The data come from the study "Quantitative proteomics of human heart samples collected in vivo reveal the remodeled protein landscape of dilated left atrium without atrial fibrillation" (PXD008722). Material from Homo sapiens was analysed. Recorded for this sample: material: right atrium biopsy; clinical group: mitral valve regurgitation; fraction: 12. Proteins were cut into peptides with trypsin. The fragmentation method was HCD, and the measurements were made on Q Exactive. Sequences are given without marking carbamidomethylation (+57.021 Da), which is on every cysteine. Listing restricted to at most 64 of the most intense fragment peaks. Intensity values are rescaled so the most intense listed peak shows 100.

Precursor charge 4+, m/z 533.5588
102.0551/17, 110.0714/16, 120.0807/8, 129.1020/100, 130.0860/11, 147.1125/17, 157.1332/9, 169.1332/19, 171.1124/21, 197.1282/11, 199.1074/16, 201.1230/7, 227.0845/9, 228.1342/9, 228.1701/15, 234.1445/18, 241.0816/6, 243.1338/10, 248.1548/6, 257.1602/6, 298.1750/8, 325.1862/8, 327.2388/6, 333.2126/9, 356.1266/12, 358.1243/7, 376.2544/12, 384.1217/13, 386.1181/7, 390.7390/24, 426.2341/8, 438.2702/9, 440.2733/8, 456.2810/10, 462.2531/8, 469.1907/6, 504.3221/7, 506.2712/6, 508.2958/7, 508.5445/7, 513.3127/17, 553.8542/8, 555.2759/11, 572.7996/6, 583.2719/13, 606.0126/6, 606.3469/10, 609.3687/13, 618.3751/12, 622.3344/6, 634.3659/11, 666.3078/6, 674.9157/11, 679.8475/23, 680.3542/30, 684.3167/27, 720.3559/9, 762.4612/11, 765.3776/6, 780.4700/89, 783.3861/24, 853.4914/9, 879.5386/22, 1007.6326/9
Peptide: TPVQEEVIEVKVPAVHTKK
Confidence: 99%
Mods: none
Chemical formula: C96H163N25O29
Explained intensity: 76%
Bonds covered: 15 of 18
From protein: Titin (TTN, Q8WZ42)
Position in protein: 10148-10166
Species: Homo sapiens
Order not shown by the fragments: P13-V15, T17-K18
Annotation:
- Imm-E, 102.0551
- Imm-H, 110.0714
- y1-H2O+, 129.1020
- y1-NH3+, 130.0860
- y1+, 147.1125
- internal-PV-CO, 169.1332
- a2+, 171.1124
- internal-PV, 197.1282
- b2+, 199.1074
- internal-VQ, 228.1342
- internal-VK, 228.1701
- internal-IE, 243.1338
- y4-H2O++, 248.1548
- y4++, 257.1602
- b3+, 298.1750
- internal-PVQ, 325.1862
- internal-VKV, 327.2388
- y3+, 376.2544
- y7++, 390.7390
- b4+, 426.2341
- y8++, 440.2733
- internal-EVKV, 456.2810
- y9++, 504.3221
- internal-PAVHT, 506.2712
- y18++++, 508.2958
- y18++++ iso1, 508.5445
- y4+, 513.3127
- y10++, 553.8542
- b5+, 555.2759
- internal-PVQEE, 583.2719
- y11-H2O++, 609.3687
- y11++, 618.3751
- internal-PAVHTK, 634.3659
- b6-H2O+, 666.3078
- y12++, 674.9157
- b6+, 684.3167
- y7-H2O+, 762.4612
- b7-H2O+, 765.3776
- y7+, 780.4700
- b7+, 783.3861
- y15++, 853.4914
- y8+, 879.5386
- y9+, 1007.6326